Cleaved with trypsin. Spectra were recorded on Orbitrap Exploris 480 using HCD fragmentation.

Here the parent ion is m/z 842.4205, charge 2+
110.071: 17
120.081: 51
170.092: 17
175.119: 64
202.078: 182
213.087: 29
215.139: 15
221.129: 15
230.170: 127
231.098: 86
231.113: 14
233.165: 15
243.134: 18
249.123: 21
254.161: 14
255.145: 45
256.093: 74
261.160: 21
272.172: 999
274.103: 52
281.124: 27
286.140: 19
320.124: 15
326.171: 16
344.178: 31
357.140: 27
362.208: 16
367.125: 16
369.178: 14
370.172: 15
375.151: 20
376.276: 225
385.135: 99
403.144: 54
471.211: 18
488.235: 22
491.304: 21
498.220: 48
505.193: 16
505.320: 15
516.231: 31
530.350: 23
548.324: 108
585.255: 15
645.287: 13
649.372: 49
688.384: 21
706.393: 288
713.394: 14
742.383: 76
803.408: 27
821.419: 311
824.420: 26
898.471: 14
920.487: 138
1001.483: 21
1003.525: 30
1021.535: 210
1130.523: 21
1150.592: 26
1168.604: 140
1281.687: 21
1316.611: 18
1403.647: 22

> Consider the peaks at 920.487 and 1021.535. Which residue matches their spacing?
Observed difference: 101.048. Matching residue: threonine (T). Residue mass: 101.048.

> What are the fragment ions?
821.419 = y6+ | 706.393 = y5+ | 376.276 = y1+ | 1021.535 = y8+ | 1168.604 = y9+ | 920.487 = y7+ | 230.170 = intact tag | 548.324 = y3+ | 385.135 = b4-H2O+ | 231.098 = internal TE | 256.093 = b3-H2O+ | 403.144 = b4+ | 274.103 = b3+ | 120.081 = imm. F | 649.372 = y4+ | 498.220 = b5-H2O+ | 516.231 = b5+ | 1003.525 = y8-H2O+ | 213.087 = internal TE-H2O | 803.408 = y6-H2O+ | 1150.592 = y9-H2O+ | 488.235 = a5+ | 1281.687 = y10+ | 491.304 = y2+ | 688.384 = y5-H2O+ | 249.123 = internal FT | 261.160 = internal LF | 375.151 = a4+ | 243.134 = internal EL | 362.208 = internal LFT | 233.165 = internal LF-CO | 215.139 = internal EL-CO | 221.129 = internal FT-CO | 231.113 = internal FT-H2O | 645.287 = b6-H2O+

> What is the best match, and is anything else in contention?
GDTELFTVDGTGDK[TMT6plex]
Probability: 99%

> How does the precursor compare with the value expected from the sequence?
The calculated m/z is 842.4174, so the error is +3.7 ppm.

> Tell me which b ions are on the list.
b3, b4 and b5.

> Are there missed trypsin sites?
Missed sites: 0.

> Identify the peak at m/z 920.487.
It is y7+ at m/z 920.487: the last 7 residues (VDGTGDK), charge 1+.